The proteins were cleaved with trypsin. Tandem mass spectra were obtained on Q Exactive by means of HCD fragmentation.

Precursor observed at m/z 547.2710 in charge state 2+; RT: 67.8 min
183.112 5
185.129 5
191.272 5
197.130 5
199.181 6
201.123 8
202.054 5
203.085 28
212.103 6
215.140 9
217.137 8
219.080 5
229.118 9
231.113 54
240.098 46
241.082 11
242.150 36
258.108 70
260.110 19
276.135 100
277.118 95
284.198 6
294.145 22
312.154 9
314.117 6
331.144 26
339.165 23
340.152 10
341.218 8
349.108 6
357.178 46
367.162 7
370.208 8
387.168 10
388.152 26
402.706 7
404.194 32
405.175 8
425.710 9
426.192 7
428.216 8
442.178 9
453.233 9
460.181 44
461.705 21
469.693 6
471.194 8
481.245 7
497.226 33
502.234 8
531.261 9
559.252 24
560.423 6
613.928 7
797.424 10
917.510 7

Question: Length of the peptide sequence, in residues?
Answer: 9 residues in total.

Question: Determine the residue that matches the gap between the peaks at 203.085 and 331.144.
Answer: Here the gap is 128.059, a match for glutamine (Q) with its residue mass of 128.059.

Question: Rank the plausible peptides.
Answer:
* AMQEVLQQF (99%)

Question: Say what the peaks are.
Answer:
276.14: y(2)-H2O
277.12: y(2)-NH3
357.18: internal QEV
404.19: y(3)-H2O
203.09: b(2)
331.14: b(3)
559.25: b(5)
339.17: internal QEV-H2O
294.15: y(2)
442.18: b(4)-H2O
531.26: a(5)
341.22: internal VLQ
370.21: internal LQQ
405.18: y(3)-NH3
314.12: b(3)-NH3

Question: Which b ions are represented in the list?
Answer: b2, b3 and b5.

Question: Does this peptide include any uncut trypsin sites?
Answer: No, none.

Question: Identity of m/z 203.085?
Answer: m/z 203.085 is assigned as b(2), that is, the first 2 residues (AM), charge 1+.

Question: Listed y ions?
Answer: y2.